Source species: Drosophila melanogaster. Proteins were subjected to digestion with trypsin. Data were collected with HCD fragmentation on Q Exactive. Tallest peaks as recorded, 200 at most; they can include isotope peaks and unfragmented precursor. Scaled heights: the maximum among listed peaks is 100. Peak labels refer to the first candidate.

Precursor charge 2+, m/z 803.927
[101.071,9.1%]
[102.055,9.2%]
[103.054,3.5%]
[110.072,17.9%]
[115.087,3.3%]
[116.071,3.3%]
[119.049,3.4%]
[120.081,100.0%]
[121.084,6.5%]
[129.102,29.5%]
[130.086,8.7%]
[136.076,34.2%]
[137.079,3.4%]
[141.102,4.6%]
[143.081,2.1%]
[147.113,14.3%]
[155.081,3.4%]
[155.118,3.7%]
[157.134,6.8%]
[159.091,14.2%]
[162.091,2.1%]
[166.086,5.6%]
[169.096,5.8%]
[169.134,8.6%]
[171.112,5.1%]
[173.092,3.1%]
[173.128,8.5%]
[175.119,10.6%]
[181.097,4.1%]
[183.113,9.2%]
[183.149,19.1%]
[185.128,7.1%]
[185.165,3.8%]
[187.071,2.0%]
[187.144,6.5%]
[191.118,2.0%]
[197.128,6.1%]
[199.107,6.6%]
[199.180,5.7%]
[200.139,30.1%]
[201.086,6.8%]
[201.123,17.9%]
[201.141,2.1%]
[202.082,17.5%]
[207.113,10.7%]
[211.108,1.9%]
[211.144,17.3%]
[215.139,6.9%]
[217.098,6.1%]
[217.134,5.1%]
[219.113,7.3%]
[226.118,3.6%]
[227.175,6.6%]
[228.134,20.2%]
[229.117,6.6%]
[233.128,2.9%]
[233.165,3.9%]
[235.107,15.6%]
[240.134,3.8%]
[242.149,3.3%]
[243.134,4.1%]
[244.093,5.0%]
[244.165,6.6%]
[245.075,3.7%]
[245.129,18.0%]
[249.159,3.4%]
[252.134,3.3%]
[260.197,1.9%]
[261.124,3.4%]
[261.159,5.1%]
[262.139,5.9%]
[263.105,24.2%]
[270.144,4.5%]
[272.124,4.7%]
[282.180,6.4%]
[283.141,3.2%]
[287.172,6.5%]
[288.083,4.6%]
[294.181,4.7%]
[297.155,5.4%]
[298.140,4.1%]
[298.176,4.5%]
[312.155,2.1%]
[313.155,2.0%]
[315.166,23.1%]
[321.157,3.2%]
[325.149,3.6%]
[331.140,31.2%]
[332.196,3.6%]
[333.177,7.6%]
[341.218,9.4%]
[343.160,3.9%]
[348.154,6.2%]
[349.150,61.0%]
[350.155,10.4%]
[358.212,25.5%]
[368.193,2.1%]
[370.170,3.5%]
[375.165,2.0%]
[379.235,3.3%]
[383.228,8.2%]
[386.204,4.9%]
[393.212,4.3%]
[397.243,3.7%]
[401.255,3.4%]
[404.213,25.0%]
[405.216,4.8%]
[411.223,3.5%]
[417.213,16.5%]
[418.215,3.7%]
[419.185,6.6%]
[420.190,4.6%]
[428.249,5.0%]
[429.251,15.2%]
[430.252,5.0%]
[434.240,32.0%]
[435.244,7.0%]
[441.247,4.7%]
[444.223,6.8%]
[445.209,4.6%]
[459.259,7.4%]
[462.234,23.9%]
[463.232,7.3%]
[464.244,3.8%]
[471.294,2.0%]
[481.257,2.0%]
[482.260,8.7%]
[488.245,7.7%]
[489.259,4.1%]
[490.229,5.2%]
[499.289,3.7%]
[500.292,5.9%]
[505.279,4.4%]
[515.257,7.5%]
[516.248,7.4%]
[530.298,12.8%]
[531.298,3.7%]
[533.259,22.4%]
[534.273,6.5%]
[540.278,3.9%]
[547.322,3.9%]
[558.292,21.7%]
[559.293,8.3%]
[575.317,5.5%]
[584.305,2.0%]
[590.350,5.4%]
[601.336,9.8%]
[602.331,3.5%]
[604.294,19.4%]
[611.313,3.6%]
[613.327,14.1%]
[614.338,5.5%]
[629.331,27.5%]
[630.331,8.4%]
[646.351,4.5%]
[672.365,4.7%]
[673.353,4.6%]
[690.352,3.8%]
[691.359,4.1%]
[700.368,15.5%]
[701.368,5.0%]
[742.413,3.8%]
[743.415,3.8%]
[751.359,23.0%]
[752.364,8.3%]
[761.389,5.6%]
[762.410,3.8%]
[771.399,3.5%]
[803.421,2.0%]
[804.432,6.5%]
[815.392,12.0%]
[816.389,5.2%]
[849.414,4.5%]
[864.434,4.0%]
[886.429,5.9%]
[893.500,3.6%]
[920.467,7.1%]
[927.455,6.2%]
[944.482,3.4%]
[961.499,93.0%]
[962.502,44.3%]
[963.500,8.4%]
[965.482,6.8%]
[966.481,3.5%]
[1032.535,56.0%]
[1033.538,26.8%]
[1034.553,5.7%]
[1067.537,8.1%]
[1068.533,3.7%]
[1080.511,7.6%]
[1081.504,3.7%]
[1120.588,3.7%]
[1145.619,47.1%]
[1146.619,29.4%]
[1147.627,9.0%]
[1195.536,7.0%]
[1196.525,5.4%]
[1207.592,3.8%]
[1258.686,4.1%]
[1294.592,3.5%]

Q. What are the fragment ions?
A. {"147.11": "y1+ +K", "262.14": "y2+ +D", "333.18": "y3+ +A", "404.21": "y4+ +A", "533.26": "y5+ +E", "604.29": "y6+ +A", "751.36": "y7+ +F", "961.50": "y9+ +PI", "481.26": "y9++", "1032.54": "y10+ +A", "1145.62": "y11+ +L", "235.11": "b2+ +FS", "349.15": "b3+ +N", "462.23": "b4+ +I", "575.32": "b5+ +L", "646.35": "b6+ +A", "129.10": "y1-H2O+", "130.09": "y1-NH3+", "315.17": "y3-H2O+", "386.20": "y4-H2O+", "217.10": "b2-H2O+", "331.14": "b3-H2O+", "444.22": "b4-H2O+", "445.21": "b4-NH3+", "558.29": "b5-NH3+", "629.33": "b6-NH3+", "207.11": "a2+", "321.16": "a3+", "434.24": "a4+", "547.32": "a5+", "115.09": "internal AA-CO", "141.10": "internal AP-CO", "143.08": "internal AA", "157.13": "internal LA-CO", "169.10": "internal AP", "173.09": "internal AE-CO", "183.15": "internal PI-CO", "185.13": "internal LA", "187.07": "internal AD", "191.12": "internal FA-CO", "199.18": "internal IL-CO", "200.14": "internal NI-CO", "201.09": "internal AE", "202.08": "internal SN", "211.14": "internal PI", "219.11": "internal FA", "227.18": "internal IL", "228.13": "internal NI", "233.17": "internal IF-CO", "261.16": "internal IF", "272.12": "internal AEA", "282.18": "internal LAP", "332.20": "internal IFA", "341.22": "internal NIL", "343.16": "internal AEAA", "348.15": "internal FAE", "358.21": "internal PIF", "428.25": "internal SNIL", "429.25": "internal APIF", "102.06": "imm E", "120.08": "imm F", "121.08": "imm F iso1", "201.14": "internal NI-CO iso1", "350.16": "b3+ iso1", "405.22": "y4+ iso1", "430.25": "internal APIF iso1", "435.24": "a4+ iso1", "559.29": "b5-NH3+ iso1", "630.33": "b6-NH3+ iso1", "752.36": "y7+ iso1", "962.50": "y9+ iso1", "963.50": "y9+ iso2", "1033.54": "y10+ iso1", "1146.62": "y11+ iso1", "1147.63": "y11+ iso2"}

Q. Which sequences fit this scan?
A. FSNILAPIFAEAADK, high

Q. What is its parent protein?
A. Endoplasmic reticulum protein 44, isoform A (ERp44, Q95TL8), residues 64 to 78.

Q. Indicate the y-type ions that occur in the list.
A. y1, y2, y3, y4, y5, y6, y7, y9, y10 and y11.

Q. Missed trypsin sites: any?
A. Missed cleavages: none.